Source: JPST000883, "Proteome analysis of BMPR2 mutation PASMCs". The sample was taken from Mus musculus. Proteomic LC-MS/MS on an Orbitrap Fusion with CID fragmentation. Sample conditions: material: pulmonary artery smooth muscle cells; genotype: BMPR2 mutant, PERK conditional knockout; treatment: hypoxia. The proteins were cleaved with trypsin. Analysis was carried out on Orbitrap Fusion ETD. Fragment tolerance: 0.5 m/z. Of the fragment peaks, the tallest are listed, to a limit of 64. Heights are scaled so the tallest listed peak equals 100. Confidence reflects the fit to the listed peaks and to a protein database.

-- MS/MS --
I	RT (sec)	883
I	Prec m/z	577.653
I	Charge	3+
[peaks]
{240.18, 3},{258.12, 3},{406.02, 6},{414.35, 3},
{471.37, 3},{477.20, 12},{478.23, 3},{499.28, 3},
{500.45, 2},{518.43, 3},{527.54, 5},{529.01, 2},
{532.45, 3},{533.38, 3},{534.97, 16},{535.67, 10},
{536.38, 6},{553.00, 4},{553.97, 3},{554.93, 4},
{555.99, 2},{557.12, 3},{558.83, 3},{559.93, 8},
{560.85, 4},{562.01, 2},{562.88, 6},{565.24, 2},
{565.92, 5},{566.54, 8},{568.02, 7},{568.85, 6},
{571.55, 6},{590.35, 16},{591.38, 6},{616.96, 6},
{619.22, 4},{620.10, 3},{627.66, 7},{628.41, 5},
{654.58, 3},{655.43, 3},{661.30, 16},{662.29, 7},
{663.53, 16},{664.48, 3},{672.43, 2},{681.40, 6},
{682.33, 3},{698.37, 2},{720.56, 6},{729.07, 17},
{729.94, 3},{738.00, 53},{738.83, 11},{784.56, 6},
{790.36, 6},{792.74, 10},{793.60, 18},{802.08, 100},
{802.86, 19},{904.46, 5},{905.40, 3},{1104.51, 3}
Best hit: GKSPQTPELVSALTFR
Probability: 0.90
Modified residues: none
Molecular formula: C77H127N21O24
Explained intensity: 12%
Bonds covered: 5 of 15
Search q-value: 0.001
Protein match: Constitutive coactivator of PPAR-gamma-like protein 2 (Fam120c, Q8C3F2)
Protein positions: 696-711
Observed mass: 1729.937 Da
Residues the ladder does not order: G1-P4, Q5-T6, P7-L9, V10-S11, L13-R16
Fragment annotation: 536.38 = y4; 562.88 = b11^2; 566.54 = y10^2; 590.35 = y5-NH3; 591.38 = y5-NH3 M+1; 681.40 = y12^2; 793.60 = y7